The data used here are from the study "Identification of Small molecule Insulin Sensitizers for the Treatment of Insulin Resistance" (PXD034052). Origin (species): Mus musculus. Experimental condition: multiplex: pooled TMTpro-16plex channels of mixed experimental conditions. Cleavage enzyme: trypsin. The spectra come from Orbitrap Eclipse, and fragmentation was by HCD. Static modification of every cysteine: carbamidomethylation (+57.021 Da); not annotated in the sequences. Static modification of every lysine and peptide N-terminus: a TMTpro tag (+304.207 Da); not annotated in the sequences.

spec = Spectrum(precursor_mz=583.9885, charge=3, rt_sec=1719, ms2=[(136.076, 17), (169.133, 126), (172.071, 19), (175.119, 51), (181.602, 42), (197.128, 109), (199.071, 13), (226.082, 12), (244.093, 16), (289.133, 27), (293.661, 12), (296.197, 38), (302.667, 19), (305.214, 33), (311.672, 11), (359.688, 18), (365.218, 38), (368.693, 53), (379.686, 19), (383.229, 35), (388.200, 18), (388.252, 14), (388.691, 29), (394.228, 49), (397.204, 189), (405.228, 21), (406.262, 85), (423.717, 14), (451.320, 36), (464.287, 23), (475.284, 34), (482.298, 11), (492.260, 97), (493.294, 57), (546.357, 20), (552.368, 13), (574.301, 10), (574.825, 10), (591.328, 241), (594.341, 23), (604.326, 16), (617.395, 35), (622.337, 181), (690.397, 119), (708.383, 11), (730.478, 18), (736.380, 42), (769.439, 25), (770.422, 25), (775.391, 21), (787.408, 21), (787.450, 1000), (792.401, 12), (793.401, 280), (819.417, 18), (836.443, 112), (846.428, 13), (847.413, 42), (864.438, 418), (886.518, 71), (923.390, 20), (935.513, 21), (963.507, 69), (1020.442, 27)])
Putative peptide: TSENGAVPVVSVMR
Match probability: 99%
Could also be: -
Modifications: only the fixed ones
Chemical formula: C68[13C]7H129N19[15N]2O24S
Calculated monoisotopic mass: 1748.9416 Da
Precursor error: +1.2 ppm
Intensity explained: 83%
Organism: Mus musculus
Observed mass: 1748.944 Da
Order not shown by the fragments: V12-M13
Peaks accounted for: 169.133 -> int VP-CO; 172.071 -> int NG; 175.119 -> y1; 197.128 -> int VP; 226.082 -> int EN-H2O; 244.093 -> int EN; 289.133 -> y2-NH3; 296.197 -> int VPV; 305.214 -> cleaved tag; 383.229 -> int PVVS; 388.200 -> y3-NH3; 394.228 -> y7++; 405.228 -> y3; 406.262 -> b1; 475.284 -> b2-H2O; 482.298 -> int PVVSV; 492.260 -> y4; 493.294 -> b2; 574.301 -> y5-NH3; 591.328 -> y5; 594.341 -> a3; 604.326 -> b3-H2O; 622.337 -> b3; 690.397 -> y6; 708.383 -> a4; 736.380 -> b4; 769.439 -> y7-H2O; 770.422 -> y7-NH3; 775.391 -> b5-H2O; 787.450 -> y7; 793.401 -> b5; 836.443 -> a6; 846.428 -> b6-H2O; 847.413 -> b6-NH3; 864.438 -> b6; 886.518 -> y8; 935.513 -> a7; 963.507 -> b7